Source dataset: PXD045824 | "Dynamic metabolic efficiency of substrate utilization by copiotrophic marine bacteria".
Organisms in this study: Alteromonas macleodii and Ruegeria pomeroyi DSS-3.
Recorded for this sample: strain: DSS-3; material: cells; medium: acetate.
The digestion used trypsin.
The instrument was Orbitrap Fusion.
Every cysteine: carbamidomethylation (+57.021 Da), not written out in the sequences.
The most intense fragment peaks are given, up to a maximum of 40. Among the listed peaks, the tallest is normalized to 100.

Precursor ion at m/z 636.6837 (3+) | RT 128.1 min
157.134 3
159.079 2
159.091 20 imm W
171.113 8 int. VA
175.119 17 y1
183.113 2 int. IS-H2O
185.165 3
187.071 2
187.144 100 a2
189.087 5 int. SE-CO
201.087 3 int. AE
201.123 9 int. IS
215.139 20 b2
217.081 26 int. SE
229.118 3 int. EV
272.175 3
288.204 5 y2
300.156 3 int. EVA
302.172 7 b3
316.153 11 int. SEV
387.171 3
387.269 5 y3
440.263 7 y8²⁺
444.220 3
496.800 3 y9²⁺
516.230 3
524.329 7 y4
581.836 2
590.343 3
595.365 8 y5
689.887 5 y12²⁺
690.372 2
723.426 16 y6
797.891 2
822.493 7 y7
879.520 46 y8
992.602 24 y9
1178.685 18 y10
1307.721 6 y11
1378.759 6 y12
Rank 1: TISEVAEWLGVQAHVLR
Certainty: high, 99%
PTMs: none; Monoisotopic mass: 1907.0265 Da; Intensity explained: 93%; Backbone bonds with an ion: 14 of 16; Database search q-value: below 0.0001; Protein match: Transcriptional regulator, MerR family (SPO2496, Q5LQJ3); Position in protein: 10-26; Measured neutral mass: 1907.029 Da; Order not shown by the fragments: T1-I2, E4-V5